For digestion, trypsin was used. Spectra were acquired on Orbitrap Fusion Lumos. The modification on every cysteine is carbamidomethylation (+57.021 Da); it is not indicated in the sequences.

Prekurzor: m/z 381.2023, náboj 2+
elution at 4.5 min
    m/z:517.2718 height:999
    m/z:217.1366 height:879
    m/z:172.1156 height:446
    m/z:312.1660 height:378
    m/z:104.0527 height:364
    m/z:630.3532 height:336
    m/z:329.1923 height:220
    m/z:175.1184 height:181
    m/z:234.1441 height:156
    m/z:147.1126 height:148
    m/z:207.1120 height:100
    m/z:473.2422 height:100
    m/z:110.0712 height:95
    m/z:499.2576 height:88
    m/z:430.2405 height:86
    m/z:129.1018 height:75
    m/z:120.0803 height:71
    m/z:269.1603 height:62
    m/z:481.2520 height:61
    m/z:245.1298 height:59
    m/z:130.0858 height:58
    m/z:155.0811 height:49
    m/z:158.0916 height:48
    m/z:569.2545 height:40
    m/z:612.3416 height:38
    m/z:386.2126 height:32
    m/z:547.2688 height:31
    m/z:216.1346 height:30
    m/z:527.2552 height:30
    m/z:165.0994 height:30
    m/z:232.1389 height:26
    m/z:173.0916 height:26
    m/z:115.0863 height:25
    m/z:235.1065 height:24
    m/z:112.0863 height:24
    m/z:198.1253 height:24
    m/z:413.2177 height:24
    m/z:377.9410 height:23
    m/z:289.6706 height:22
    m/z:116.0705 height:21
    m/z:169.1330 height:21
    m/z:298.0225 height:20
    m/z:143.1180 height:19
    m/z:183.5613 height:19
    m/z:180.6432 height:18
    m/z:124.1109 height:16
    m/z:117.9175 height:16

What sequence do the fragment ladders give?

Converting the precursor at m/z 381.2023 (2+) to neutral mass gives 760.390 Da.

Stepping through the y ions from the C-terminus, beginning from water plus a proton (19.018):
y1 175.1184: +156.1006 = R
y2 232.1389: +57.0205 = G
y3 329.1923: +97.0534 = P
y4 430.2405: +101.0482 = T
y5 517.2718: +87.0313 = S
y6 630.3532: +113.0814 = L/I
Whole peptide (MH+) minus the last y ion: 131.04 = M

matched_peptide = MLSTPGR; calculated_mass = 760.390 Da. The mass differences alone cannot distinguish L from I.

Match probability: 99%
Assigned peaks: 104.0527: Imm-M; 112.0863: Imm-R-NH3; 155.0811: int(PG); 158.0916: y1-NH3; 175.1184: y1; 207.1120: y4-NH3 2+; 217.1366: a2; 232.1389: y2; 245.1298: b2; 312.1660: y3-NH3; 329.1923: y3; 413.2177: y4-NH3; 430.2405: y4; 499.2576: y5-H2O; 517.2718: y5; 612.3416: y6-H2O; 630.3532: y6